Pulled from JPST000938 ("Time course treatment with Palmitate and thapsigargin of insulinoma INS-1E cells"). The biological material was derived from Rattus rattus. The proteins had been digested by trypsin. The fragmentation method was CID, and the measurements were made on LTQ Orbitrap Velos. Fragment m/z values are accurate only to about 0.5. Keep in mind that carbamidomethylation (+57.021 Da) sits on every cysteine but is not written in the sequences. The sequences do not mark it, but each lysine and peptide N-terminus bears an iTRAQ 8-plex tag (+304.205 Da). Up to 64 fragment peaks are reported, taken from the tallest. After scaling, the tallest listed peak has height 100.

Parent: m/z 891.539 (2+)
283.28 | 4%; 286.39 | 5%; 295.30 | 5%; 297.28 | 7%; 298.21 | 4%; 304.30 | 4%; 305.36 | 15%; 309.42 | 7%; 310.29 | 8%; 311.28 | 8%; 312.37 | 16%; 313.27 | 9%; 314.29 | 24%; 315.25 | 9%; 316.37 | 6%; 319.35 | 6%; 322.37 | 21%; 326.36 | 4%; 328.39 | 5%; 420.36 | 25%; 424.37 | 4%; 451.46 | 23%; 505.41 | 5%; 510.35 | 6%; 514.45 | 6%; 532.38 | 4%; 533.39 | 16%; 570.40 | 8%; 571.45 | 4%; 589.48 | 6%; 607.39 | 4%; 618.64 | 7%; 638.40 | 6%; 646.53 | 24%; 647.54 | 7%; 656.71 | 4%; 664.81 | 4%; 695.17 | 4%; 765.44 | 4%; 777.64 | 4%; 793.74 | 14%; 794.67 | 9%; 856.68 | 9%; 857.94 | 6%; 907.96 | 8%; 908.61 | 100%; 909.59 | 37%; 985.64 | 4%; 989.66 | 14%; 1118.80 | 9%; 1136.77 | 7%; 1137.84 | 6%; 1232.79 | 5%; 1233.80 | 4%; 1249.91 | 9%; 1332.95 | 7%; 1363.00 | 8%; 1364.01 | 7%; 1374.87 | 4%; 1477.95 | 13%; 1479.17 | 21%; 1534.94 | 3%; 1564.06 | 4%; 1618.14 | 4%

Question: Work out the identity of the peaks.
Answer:
y(1) 451.46
y(3) 607.39
y(5) 777.64
y(7) 989.66
y(8) 1136.77
y(9) 1249.91
y(10) 1363.00
b(1) 420.36
b(2) 533.39
b(3) 646.53
b(4) 793.74
b(5) 908.61
b(7) 1118.80
b(9) 1232.79
y(3)-H2O 589.48
y(6)-H2O 856.68
a(2) 505.41
a(3) 618.64
b(4) M+1 794.67
b(5) M+1 909.59
y(8) M+1 1137.84
b(9) M+1 1233.80
y(10) M+1 1364.01

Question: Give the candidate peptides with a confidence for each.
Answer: DLLFDPLGGVK
How sure: probable, 90%

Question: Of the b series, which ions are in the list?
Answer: b1, b2, b3, b4, b5, b7 and b9.

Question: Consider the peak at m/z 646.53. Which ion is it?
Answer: The peak at m/z 646.53 is the ion b(3), which here means the first 3 residues (DLL), charge 1+.

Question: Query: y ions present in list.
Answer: y1, y3, y5, y7, y8, y9 and y10.